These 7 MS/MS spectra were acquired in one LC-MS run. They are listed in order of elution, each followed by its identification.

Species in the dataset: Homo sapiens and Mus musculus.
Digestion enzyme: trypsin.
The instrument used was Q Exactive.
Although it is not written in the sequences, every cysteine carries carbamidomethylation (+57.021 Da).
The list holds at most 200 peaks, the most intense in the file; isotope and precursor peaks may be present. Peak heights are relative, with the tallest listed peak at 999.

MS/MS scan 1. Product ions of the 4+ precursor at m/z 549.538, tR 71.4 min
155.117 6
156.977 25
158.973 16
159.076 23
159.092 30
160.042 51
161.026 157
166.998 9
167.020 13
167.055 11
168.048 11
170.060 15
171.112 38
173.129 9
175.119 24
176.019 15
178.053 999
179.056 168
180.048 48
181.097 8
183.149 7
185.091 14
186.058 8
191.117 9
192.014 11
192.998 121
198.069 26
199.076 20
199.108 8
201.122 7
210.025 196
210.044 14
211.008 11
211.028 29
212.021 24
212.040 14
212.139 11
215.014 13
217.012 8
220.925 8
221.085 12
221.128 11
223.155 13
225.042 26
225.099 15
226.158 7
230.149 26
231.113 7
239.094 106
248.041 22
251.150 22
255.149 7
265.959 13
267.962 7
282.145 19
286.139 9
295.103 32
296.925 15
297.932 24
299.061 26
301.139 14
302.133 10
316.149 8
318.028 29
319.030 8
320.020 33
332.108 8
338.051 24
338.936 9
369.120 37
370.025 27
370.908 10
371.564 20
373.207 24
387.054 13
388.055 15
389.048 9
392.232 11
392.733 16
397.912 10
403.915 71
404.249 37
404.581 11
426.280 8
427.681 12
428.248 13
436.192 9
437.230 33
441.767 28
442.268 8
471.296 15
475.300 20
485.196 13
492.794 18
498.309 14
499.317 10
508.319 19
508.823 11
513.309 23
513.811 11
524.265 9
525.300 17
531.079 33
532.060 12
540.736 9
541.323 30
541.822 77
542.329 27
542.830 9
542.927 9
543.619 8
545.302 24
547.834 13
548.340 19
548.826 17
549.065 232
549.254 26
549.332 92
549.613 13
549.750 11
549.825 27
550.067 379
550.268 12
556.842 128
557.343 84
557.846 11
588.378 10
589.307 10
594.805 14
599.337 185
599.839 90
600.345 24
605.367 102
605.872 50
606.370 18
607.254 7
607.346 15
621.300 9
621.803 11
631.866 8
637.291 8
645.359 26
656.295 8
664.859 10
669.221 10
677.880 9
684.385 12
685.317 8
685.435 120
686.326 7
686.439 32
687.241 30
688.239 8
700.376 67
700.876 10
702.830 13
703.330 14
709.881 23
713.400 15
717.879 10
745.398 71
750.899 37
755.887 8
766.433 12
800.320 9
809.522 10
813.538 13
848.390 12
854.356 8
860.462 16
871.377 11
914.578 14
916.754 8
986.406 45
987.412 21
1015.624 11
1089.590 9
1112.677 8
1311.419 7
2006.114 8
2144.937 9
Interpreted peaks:
ion	m/z
y4	475.300
y5	588.378
y6	685.435
y7	813.538
y8	914.578
y9	1015.624
y9++	508.319
y10	1112.677
y10++	556.842
y10+++	371.564
y11++	605.367
y11+++	403.915
b3	437.230
b4	524.265
b7	871.377
b7++	436.192
b8	986.406
y10-H2O++	547.834
b5-H2O	637.291
imm. W	159.092
y11+++ isotope	404.249
y11+++ 2nd isotope	404.581
y9++ isotope	508.823
y10++ isotope	557.343
y10++ 2nd isotope	557.846
y11++ isotope	605.872
y11++ 2nd isotope	606.370
y6 isotope	686.439
b8 isotope	987.412
Putative peptide: WLHSMTDDPPTTKPLTARK [very strong]
Explained intensity: 16%
From protein: NADH dehydrogenase [ubiquinone] 1 alpha subcomplex subunit 12 (NDUFA12, Q9UI09)
Observed mass: 2194.123 Da
Stretches of unproven order: W1-H3, M5-D7, T16-K19

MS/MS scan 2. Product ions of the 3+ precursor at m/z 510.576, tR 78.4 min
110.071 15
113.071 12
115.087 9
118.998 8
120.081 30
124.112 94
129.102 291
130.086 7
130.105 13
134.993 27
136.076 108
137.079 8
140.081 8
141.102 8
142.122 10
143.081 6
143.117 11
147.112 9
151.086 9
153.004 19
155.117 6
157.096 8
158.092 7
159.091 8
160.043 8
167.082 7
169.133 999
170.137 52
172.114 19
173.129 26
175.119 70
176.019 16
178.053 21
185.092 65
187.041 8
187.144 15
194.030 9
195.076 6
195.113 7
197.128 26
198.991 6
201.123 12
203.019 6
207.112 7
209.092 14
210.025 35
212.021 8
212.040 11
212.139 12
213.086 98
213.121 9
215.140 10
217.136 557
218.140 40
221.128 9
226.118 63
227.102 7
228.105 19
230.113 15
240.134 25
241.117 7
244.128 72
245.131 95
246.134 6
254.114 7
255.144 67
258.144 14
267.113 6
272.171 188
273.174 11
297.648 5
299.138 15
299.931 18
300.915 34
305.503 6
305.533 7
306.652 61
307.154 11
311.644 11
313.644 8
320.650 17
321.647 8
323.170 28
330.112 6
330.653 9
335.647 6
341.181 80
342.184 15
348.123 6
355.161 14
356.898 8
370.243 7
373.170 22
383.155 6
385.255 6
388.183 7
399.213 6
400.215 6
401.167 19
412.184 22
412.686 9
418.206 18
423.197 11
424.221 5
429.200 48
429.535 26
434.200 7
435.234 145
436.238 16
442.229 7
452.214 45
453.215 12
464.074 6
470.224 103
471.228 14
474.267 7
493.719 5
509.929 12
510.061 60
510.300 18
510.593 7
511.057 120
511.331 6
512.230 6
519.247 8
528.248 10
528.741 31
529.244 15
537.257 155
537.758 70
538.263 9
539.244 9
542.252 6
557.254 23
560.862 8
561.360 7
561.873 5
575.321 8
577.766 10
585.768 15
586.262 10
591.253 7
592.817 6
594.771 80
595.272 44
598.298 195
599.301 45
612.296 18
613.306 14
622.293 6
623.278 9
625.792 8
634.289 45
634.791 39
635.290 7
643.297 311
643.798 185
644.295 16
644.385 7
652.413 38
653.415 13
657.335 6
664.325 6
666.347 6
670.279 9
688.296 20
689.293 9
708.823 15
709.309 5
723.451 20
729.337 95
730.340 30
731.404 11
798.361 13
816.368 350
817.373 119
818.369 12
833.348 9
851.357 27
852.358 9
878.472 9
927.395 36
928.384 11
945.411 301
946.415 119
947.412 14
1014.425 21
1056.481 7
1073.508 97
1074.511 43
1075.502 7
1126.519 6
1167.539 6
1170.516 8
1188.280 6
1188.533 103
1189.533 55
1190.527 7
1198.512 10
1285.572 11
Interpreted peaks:
ion	m/z
y1	175.119
y2	272.171
y3	435.234
y4	598.298
y5	729.337
y6	816.368
y7	945.411
y8	1073.508
y8++	537.257
y9	1188.533
y9++	594.771
y10++	643.297
y10+++	429.200
y11++	708.823
b2	245.131
y1-NH3	158.092
y2-NH3	255.144
y3-NH3	418.206
y6-H2O	798.361
y7-H2O	927.395
y7-NH3	928.384
y8-NH3	1056.481
y8-H2O++	528.248
y8-NH3++	528.741
y9-H2O	1170.516
y9-H2O++	585.768
y9-NH3++	586.262
y10-H2O++	634.289
b9-H2O++	539.244
a2	217.136
internal PD-CO	185.092
internal PD	213.086
internal KE-H2O	240.134
internal DK	244.128
internal KE	258.144
internal ESM-H2O	330.112
internal PDK	341.181
internal ESM	348.123
internal DKE-H2O	355.161
internal DKE	373.170
internal PDKE	470.224
internal PDKES	557.254
internal PDKESM	688.296
imm. Y	136.076
imm. Y isotope	137.079
a2 isotope	218.140
b2 isotope	246.134
y2 isotope	273.174
internal PDK isotope	342.184
y10+++ isotope	429.535
y3 isotope	436.238
internal PDKE isotope	471.228
y8-NH3++ isotope	529.244
y8++ isotope	537.758
y8++ 2nd isotope	538.263
y9++ isotope	595.272
y4 isotope	599.301
y10-H2O++ isotope	634.791
y10-H2O++ 2nd isotope	635.290
y10++ isotope	643.798
y10++ 2nd isotope	644.295
y5 isotope	730.340
y6 isotope	817.373
y7 isotope	946.415
y7 2nd isotope	947.412
y8 isotope	1074.511
y9 isotope	1189.533
y9 2nd isotope	1190.527
Putative peptide: LMPDKESMYYPR [very strong]
Explained intensity: 60%
From protein: Ganglioside-induced differentiation-associated protein 1 (GDAP1, Q8TB36)
Observed mass: 1528.706 Da
Stretches of unproven order: none

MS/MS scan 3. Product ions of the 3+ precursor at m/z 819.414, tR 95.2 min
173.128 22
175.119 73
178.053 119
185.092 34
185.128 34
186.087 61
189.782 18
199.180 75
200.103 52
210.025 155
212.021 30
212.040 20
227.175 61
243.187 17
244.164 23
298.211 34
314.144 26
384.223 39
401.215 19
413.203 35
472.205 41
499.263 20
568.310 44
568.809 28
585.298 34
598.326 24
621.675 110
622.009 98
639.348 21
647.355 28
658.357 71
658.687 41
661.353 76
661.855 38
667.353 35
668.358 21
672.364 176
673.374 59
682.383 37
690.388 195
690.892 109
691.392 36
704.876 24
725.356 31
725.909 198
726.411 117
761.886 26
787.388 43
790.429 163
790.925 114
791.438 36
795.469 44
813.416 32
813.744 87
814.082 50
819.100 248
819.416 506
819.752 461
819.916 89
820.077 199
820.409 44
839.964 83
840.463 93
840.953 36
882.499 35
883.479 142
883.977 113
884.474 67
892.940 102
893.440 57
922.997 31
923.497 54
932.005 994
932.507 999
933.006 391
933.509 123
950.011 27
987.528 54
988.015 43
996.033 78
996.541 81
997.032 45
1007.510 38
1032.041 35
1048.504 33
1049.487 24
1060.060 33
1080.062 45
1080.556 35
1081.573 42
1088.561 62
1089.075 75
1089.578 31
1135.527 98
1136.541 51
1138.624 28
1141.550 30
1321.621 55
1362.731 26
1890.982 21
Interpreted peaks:
ion	m/z
y1	175.119
y6	672.364
y7	787.388
y9	1048.504
y10	1135.527
y11	1321.621
y12++	725.356
b5	499.263
b7	667.353
b10	1007.510
b11++	568.310
b12++	661.353
b13++	704.876
b14++	761.886
b16++	892.940
b21++	1141.550
prec-H2O+++	813.416
prec-NH3+++	813.744
prec+++	819.416
b11++ isotope	568.809
b12++ isotope	661.855
b7 isotope	668.358
y6 isotope	673.374
prec-NH3+++ isotope	814.082
prec+++ isotope	819.752
b16++ isotope	893.440
Putative peptide: GLGDRPAPKDKWSNFDPTGLER [strong]
Explained intensity: 24%
Observed mass: 2455.220 Da
Stretches of unproven order: G1-R5, P6-A7, P8-D10, P17-E21

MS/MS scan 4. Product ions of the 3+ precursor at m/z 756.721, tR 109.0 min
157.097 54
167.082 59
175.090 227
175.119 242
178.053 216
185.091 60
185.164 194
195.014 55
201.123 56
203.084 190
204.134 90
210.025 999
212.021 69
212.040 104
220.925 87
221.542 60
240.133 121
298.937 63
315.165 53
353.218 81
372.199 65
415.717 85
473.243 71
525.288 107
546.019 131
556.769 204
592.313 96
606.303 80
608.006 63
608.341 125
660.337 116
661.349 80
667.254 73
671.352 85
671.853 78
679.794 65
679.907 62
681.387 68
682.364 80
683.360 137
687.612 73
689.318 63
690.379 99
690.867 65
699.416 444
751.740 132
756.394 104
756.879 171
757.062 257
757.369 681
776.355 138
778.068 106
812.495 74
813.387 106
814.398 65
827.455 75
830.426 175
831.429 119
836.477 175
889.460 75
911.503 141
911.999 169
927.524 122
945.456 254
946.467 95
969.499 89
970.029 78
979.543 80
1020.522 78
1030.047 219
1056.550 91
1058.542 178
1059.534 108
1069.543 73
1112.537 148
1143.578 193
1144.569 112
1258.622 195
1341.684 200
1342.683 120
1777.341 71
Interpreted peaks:
ion	m/z
y2	204.134
y6	660.337
y12	1341.684
y12++	671.352
y15++	827.455
y17++	911.503
b2	203.084
y3-H2O	315.165
a2	175.090
y12++ isotope	671.853
y17++ isotope	911.999
y12 isotope	1342.683
Putative peptide: MAEDPAALKPPKMDIPVMEGK [strong]
Explained intensity: 14%
From protein: Putative monooxygenase p33MONOX (KIAA1191, Q96A73)
Observed mass: 2267.141 Da
Stretches of unproven order: M1-A2, E3-D4, P5-A6, A7-K9, P10-I15, P16-E19, G20-K21

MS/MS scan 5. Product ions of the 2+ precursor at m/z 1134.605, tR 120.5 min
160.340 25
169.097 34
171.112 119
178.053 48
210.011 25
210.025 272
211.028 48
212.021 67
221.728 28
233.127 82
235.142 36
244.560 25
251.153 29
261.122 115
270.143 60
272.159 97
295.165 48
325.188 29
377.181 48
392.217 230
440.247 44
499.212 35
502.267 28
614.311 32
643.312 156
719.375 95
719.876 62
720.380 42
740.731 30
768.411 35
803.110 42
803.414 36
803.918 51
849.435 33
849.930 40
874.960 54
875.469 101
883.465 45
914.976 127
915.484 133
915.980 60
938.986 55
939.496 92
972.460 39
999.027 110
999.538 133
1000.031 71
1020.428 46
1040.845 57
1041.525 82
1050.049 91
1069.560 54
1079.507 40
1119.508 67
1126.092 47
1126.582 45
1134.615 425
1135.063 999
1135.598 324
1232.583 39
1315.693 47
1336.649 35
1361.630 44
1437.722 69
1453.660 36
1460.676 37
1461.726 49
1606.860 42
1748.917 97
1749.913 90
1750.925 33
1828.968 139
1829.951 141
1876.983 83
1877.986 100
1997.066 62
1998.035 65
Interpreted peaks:
ion	m/z
y2	295.165
y3	392.217
y15	1828.968
y15++	914.976
y17	1997.066
y17++	999.027
b2	171.112
b3	272.159
b5	440.247
b16	1748.917
b16++	874.960
b17	1876.983
b17++	938.986
y4-H2O	502.267
prec-NH3++	1126.092
internal TPA	270.143
b16++ isotope	875.469
y15++ isotope	915.484
y15++ 2nd isotope	915.980
b16 isotope	1749.913
b16 2nd isotope	1750.925
b17 isotope	1877.986
Putative peptide: AVTPAPPIKRWELSSDQPYL [strong]
Explained intensity: 29%
From protein: NADH dehydrogenase [ubiquinone] 1 alpha subcomplex subunit 7 (NDUFA7, O95182)
Observed mass: 2267.195 Da
Stretches of unproven order: A1-V2, P4-A5, P6-D16, Y19-L20

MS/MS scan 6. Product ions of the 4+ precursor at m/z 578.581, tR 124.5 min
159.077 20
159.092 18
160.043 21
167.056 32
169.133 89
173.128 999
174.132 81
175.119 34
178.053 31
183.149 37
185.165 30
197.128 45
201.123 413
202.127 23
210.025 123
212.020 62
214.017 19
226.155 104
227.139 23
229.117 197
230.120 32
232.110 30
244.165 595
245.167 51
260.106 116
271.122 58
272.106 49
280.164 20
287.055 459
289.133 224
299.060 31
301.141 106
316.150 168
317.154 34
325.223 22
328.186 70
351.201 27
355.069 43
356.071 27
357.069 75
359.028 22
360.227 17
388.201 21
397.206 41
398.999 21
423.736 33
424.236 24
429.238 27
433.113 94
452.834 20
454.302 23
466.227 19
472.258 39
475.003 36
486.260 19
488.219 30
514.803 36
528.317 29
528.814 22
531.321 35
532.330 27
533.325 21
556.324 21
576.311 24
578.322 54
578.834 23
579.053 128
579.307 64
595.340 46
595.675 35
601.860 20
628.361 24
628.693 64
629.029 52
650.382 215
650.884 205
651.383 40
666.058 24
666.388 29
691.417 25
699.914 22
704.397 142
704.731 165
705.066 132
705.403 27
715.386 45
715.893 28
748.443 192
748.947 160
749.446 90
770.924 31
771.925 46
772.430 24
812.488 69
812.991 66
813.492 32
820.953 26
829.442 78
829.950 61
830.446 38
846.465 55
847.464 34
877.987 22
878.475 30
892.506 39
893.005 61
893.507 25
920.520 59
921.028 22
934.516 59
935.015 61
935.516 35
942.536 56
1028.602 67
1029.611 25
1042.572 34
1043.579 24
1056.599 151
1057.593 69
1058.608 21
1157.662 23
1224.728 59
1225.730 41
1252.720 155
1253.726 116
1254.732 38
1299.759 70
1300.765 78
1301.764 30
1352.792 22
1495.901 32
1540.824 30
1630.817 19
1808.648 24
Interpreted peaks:
ion	m/z
y2	244.165
y4	454.302
y9++	528.317
y10++	601.860
y11	1299.759
y11++	650.382
y12++	699.914
y13++	748.443
y14++	812.488
y15++	892.506
y15+++	595.340
y16+++	628.361
y17+++	666.058
y18+++	704.397
b2	201.123
b3	316.150
b4	429.238
y2-H2O	226.155
y2-NH3	227.139
a2	173.128
internal PV-CO	169.133
internal PV	197.128
internal LD	229.117
internal VC-CO	232.110
internal VC	260.106
internal CK	289.133
internal KPV	325.223
internal DIV	328.186
internal VCK	388.201
internal DIVC	488.219
a2 isotope	174.132
b2 isotope	202.127
internal LD isotope	230.120
y2 isotope	245.167
b3 isotope	317.154
y9++ isotope	528.814
y15+++ isotope	595.675
y11++ isotope	650.884
y11++ 2nd isotope	651.383
y17+++ isotope	666.388
y18+++ isotope	704.731
y18+++ 2nd isotope	705.066
y18+++ 3rd isotope	705.403
y13++ isotope	748.947
y13++ 2nd isotope	749.446
y14++ isotope	812.991
y14++ 2nd isotope	813.492
y15++ isotope	893.005
y15++ 2nd isotope	893.507
y11 isotope	1300.765
y11 2nd isotope	1301.764
Putative peptide: SLDIVCKPVPFFLRGQPIPK [very strong]
Explained intensity: 58%
From protein: Large ribosomal subunit protein uL15m (MRPL15, Q9P015)
Observed mass: 2310.295 Da
Stretches of unproven order: S1-L2, F12-Q16, P17-I18, P19-K20

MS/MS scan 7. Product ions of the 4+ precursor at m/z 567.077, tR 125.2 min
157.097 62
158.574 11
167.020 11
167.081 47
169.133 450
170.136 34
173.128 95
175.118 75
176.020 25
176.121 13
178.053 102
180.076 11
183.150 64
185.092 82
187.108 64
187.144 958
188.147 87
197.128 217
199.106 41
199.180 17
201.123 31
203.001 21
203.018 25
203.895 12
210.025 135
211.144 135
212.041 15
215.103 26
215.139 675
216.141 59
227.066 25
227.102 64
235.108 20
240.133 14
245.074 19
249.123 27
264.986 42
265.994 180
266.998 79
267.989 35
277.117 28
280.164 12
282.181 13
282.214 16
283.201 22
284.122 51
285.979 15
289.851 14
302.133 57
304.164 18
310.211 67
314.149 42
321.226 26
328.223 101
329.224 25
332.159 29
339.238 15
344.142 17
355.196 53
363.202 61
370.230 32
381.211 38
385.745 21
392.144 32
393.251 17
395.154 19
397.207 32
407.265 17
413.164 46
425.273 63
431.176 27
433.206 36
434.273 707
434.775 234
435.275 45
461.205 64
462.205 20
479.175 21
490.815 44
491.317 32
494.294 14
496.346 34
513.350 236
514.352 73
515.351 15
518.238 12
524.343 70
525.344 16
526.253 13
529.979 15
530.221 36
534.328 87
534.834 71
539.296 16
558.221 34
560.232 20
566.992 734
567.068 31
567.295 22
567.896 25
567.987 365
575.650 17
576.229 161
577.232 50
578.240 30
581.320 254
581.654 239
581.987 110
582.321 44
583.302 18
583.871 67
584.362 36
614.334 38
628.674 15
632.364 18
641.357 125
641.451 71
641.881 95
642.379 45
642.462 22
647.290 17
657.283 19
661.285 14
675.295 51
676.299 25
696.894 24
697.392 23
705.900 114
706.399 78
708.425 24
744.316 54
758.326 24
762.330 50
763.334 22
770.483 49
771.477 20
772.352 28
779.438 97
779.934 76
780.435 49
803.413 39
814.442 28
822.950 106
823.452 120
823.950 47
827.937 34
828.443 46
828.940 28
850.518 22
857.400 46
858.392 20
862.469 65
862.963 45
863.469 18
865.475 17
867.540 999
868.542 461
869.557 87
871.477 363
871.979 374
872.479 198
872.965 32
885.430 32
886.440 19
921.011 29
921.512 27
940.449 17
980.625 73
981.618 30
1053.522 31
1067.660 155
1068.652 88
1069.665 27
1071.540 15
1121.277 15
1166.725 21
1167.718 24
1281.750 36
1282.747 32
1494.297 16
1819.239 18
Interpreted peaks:
ion	m/z
y1	175.118
y4	513.350
y5++	321.226
y6	770.483
y6++	385.745
y7	867.540
y7++	434.273
y7+++	289.851
y8	980.625
y8++	490.815
y9	1067.660
y9++	534.328
y10	1166.725
y10++	583.871
y11	1281.750
y12++	705.900
y13++	779.438
y14++	822.950
y15++	871.477
y15+++	581.320
y16++	921.011
b2	215.139
b3	328.223
b4	425.273
b5	524.343
b7	708.425
y7-NH3	850.518
y12-H2O++	696.894
y14-NH3++	814.442
y15-H2O++	862.469
b2-H2O	197.128
b3-H2O	310.211
b4-H2O	407.265
a2	187.144
a5	496.346
internal PS-CO	157.097
internal PS-H2O	167.081
internal SI-CO	173.128
internal LP-CO	183.150
internal PS	185.092
internal VS	187.108
internal PE-CO	199.106
internal SI	201.123
internal LP	211.144
internal DV	215.103
internal ED-H2O	227.066
internal PE	227.102
internal SF	235.108
internal ED	245.074
internal FE-CO	249.123
internal FE	277.117
internal DVS-H2O	284.122
internal DVS	302.133
internal PSF-H2O	314.149
internal PSF	332.159
internal PKL	339.238
internal EDV	344.142
internal PEK	355.196
internal PVPS	381.211
internal FED	392.144
internal EDVS	431.176
internal PSFE	461.205
internal SFED	479.175
internal PSFED	576.229
internal PSFEDV	675.295
y1 isotope	176.121
a2 isotope	188.147
b2 isotope	216.141
b3 isotope	329.224
y7++ isotope	434.775
y7++ 2nd isotope	435.275
internal PSFE isotope	462.205
y8++ isotope	491.317
y4 isotope	514.352
y4 2nd isotope	515.351
b5 isotope	525.344
y9++ isotope	534.834
internal PSFED isotope	577.232
internal PSFED 2nd isotope	578.240
y15+++ isotope	581.654
y15+++ 2nd isotope	581.987
y15+++ 3rd isotope	582.321
internal PSFEDV isotope	676.299
y12-H2O++ isotope	697.392
y12++ isotope	706.399
y13++ isotope	779.934
y13++ 2nd isotope	780.435
y14++ isotope	823.452
y14++ 2nd isotope	823.950
y15-H2O++ isotope	862.963
y15-H2O++ 2nd isotope	863.469
y7 isotope	868.542
y15++ isotope	871.979
y15++ 2nd isotope	872.479
y16++ isotope	921.512
y11 isotope	1282.747
Putative peptide: TLLPVPSFEDVSIPEKPKLR [very strong]
Explained intensity: 70%
From protein: Large ribosomal subunit protein uL16m (MRPL16, Q9NX20)
Observed mass: 2264.279 Da
Stretches of unproven order: T1-L2, P17-L19